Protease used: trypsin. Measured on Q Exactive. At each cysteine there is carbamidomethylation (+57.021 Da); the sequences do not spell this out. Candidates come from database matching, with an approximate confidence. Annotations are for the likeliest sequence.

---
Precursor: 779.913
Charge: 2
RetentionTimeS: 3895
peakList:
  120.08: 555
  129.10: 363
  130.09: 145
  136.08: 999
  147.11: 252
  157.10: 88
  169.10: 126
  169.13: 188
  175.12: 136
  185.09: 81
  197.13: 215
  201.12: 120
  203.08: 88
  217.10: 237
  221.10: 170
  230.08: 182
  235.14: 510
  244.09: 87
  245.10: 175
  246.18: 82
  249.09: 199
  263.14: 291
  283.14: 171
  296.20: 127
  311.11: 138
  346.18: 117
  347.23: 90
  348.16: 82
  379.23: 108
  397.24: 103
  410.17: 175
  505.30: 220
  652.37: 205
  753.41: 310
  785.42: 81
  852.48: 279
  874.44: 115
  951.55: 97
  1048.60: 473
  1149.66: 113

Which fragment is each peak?
  147.11 y1 +K
  246.18 y2 +V
  347.23 y3 +T
  505.30 y5 +GT
  652.37 y6 +F
  753.41 y7 +T
  852.48 y8 +V
  951.55 y9 +V
  1048.60 y10 +P
  1149.66 y11 +T
  263.14 b2 +VY
  410.17 b3 +M[Oxidation]
  129.10 y1-H2O
  130.09 y1-NH3
  346.18 b3-CH4SO
  235.14 a2
  169.13 int PV-CO
  197.13 int PV
  201.12 int VT
  221.10 int M[Oxidation]T-CO
  249.09 int M[Oxidation]T
  296.20 int PVV
  311.11 int YM[Oxidation]
  397.24 int TPVV
  120.08 immonium F
  136.08 immonium Y

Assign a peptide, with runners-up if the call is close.
  VYM[Oxidation]TPVVTFGTTVK (0.99)

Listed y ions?
y1, y2, y3, y5, y6, y7, y8, y9, y10 and y11.